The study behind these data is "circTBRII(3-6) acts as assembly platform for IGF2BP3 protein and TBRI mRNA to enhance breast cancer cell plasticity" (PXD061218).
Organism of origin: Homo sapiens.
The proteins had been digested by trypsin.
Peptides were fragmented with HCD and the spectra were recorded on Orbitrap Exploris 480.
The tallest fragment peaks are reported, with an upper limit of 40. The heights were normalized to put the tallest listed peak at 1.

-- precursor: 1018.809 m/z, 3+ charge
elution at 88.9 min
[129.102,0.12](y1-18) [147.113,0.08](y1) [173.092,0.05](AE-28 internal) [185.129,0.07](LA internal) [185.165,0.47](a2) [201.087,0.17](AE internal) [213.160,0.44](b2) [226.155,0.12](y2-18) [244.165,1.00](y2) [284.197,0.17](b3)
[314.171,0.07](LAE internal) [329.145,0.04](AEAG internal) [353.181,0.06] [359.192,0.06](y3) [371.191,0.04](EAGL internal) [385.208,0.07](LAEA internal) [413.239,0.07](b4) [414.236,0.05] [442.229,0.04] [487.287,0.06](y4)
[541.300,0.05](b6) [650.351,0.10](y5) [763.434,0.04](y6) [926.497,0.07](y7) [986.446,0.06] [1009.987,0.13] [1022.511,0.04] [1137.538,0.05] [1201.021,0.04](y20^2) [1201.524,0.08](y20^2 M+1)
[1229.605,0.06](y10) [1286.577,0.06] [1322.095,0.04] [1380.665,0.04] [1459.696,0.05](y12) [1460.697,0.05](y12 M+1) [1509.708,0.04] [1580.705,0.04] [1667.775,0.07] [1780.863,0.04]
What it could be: {"VLAEAGLSETNFSEM[Oxidation]TESTDYLYKDPK": 0.99}
PTMs: oxidation on M15
Monoisotopic mass: 3053.4063 Da
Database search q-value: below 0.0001
Order not fixed by the main ion series: V1-L2, A5-G6, S8-M15, T16-E17, S18-D20